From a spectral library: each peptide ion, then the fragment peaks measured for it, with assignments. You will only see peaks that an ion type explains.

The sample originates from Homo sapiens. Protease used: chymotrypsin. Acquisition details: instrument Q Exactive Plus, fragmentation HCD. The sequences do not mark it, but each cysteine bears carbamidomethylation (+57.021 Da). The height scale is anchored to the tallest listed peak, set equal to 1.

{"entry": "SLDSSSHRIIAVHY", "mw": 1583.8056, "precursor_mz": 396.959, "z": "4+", "data": [[110.0714, 0.76, "imm(H)"], [136.0755, 0.42, "imm(Y)"], [173.1282, 1.00, "a2"], [182.0809, 0.33, "y1"], [183.1126, 0.03, "b2-H2O"], [201.1230, 0.17, "b2"], [301.1287, 0.04, "y2-H2O"], [319.1396, 0.25, "y2"], [423.8938, 0.03, "y11 3+"], [436.2638, 0.03, "y7 2+"], [462.2372, 0.05, "y12 3+"], [489.2458, 0.05, "y4"], [504.7910, 0.04, "y8 2+"], [548.3064, 0.07, "y9 2+"], [591.8182, 0.09, "y10 2+"], [592.3236, 0.10, "y10 2+ iso1"], [635.3376, 0.05, "y11 2+"], [692.8504, 0.05, "y12 2+"]]}
Conf.: 0.99

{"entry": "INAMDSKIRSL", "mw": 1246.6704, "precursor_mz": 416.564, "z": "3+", "data": [[104.0531, 0.32, "imm(M)"], [200.1388, 0.10, "a2"], [228.1344, 0.22, "b2"], [317.1266, 0.15, "internal NAM"], [318.1107, 0.09, "internal AMD"], [352.2281, 0.48, "y6 2+"], [375.2357, 0.33, "y3"], [409.7384, 0.23, "y7 2+"], [466.2539, 0.10, "y8-H2O 2+"], [475.2598, 0.50, "y8 2+"], [488.3186, 0.79, "y4"], [501.7731, 0.12, "y9-H2O 2+"], [506.7615, 0.09, "b9-NH3 2+"], [510.7784, 0.84, "y9 2+"], [550.2791, 0.12, "b10-NH3 2+"], [559.2869, 0.82, "y10-NH3 2+"], [567.7989, 0.82, "y10 2+"], [616.4149, 0.22, "y5"], [703.4456, 0.65, "y6"], [800.4574, 0.15, "y7-H2O"], [818.4700, 1.00, "y7"], [949.5126, 0.48, "y8"]]}
Conf.: 0.99

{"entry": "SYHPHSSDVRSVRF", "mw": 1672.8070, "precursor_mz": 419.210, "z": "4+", "data": [[110.0716, 0.38, "imm(H)"], [112.0870, 0.01, "imm(R-NH3)"], [120.0810, 0.05, "imm(F)"], [136.0758, 0.15, "imm(Y)"], [166.0860, 0.04, "y1"], [207.1242, 0.03, "internal HP-CO"], [223.1077, 0.52, "a2"], [225.0981, 0.01, "internal HS"], [235.1190, 0.23, "internal HP"], [251.1026, 0.03, "b2"], [273.1348, 0.04, "internal YH-CO"], [301.1294, 0.10, "internal YH"], [311.6404, 0.03, "b5 2+"], [370.1510, 0.06, "b3-H2O"], [373.7194, 0.03, "y6-NH3 2+"], [382.2325, 1.00, "y6 2+"], [388.1614, 0.06, "b3"], [397.2083, 0.05, "y10 3+"], [414.7056, 0.01, "prec-H2O 4+"], [427.1572, 0.08, "internal HSSD"], [429.5575, 0.07, "y11 3+"], [439.7440, 0.01, "y7 2+"], [442.2776, 0.01, "internal VRSV"], [447.1823, 0.02, "b8-H2O 2+"], [456.1844, 0.05, "b8 2+"], [458.2357, 0.01, "internal SDVR"], [475.2433, 0.04, "y12 3+"], [483.2614, 0.04, "y8 2+"], [508.2867, 0.05, "y4"], [517.7703, 0.02, "y9-H2O 2+"], [524.2095, 0.10, "internal PHSSD"], [526.7775, 0.19, "y9 2+"], [586.3037, 0.02, "y10-H2O 2+"], [586.8004, 0.03, "y10-H2O 2+ iso1"], [595.3081, 0.15, "y10 2+"], [634.8288, 0.03, "y11-H2O 2+"], [643.8339, 0.32, "y11 2+"], [647.3616, 0.02, "y5-NH3"], [763.4510, 0.01, "y6"], [1035.5157, 0.01, "y9-NH3"]]}
Conf.: 0.99

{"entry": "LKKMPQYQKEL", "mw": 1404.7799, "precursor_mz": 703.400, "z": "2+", "data": [[136.0760, 0.10, "imm(Y)"], [225.1616, 0.09, "b2-NH3"], [242.1862, 0.52, "b2"], [243.1339, 0.26, "y2-H2O"], [370.2853, 0.15, "b3"], [389.2426, 0.23, "y3"], [483.3154, 0.11, "b4-H2O"], [501.3213, 0.68, "b4"], [564.8136, 0.08, "b9-NH3 2+"], [573.3291, 0.21, "b9 2+"], [582.8130, 0.13, "y9 2+"], [628.8480, 0.07, "b10-H2O 2+"], [637.8563, 0.20, "b10 2+"], [638.3491, 0.21, "y10-NH3 2+"], [645.3344, 0.33, "internal PQYQK"], [680.3655, 0.16, "y5"], [694.3872, 0.13, "prec-H2O 2+"], [694.8886, 0.21, "prec-NH3 2+"], [774.3805, 0.24, "internal PQYQKE"], [887.4457, 0.11, "y7-H2O"], [905.4724, 1.00, "y7"], [1017.5562, 0.13, "b8"], [1036.5167, 0.27, "y8"], [1145.6622, 0.10, "b9"], [1164.6056, 0.40, "y9"]]}
Conf.: 0.99

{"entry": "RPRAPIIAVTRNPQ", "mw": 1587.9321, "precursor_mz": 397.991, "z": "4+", "data": [[112.0869, 0.04, "imm(R-NH3)"], [130.0499, 0.07, "y1-NH3"], [147.0763, 0.10, "y1"], [157.1335, 0.07, "internal IA-CO"], [185.1284, 0.09, "internal IA"], [205.6348, 0.03, "b3 2+"], [227.1028, 0.09, "y2-NH3"], [241.1534, 0.05, "b4 2+"], [244.1290, 0.22, "y2"], [258.1559, 0.04, "internal TR"], [289.6803, 0.05, "b5 2+"], [346.2216, 0.66, "b6 2+"], [357.2219, 0.02, "internal VTR"], [358.1718, 0.02, "y3"], [372.1979, 0.09, "internal TRN"], [402.7639, 0.79, "b7 2+"], [411.2629, 0.37, "b11 3+"], [438.2820, 1.00, "b8 2+"], [449.2771, 0.60, "b12 3+"], [464.2705, 0.03, "b4-NH3"], [471.2686, 0.03, "internal VTRN"], [481.6299, 0.06, "b13 3+"], [481.9635, 0.08, "b13 3+ iso1"], [487.8168, 0.13, "b9 2+"], [497.2471, 0.04, "y4-NH3"], [514.2708, 0.13, "y4"], [597.3105, 0.03, "y5-H2O"], [598.2936, 0.21, "y5-NH3"], [615.3208, 0.50, "y5"], [674.4124, 0.05, "b6-NH3"], [691.4367, 0.04, "b6"], [697.3611, 0.07, "y6-NH3"], [714.3873, 0.10, "y6"], [768.3995, 0.04, "y7-NH3"], [785.4268, 0.06, "y7"], [875.5548, 0.02, "b8"]]}
Conf.: 0.99